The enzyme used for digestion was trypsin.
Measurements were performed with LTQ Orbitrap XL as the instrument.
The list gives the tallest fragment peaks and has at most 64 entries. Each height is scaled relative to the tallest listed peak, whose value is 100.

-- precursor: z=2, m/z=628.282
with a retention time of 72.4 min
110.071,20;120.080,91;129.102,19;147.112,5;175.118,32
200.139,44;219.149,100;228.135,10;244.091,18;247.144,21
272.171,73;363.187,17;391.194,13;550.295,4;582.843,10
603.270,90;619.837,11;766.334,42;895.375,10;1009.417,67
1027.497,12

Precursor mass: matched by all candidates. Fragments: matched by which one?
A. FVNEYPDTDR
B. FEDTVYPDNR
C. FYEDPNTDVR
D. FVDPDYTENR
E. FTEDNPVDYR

(A)
Matched b and y ions by option: 7 for A, 1 for B, 1 for C, 3 for D and 1 for E.

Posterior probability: 99%
Peak assignments: 120.080: F immonium, 175.118: y1, 219.149: a2, 244.091: int. NE, 247.144: b2, 391.194: y3, 603.270: y5, 766.334: y6, 895.375: y7, 1009.417: y8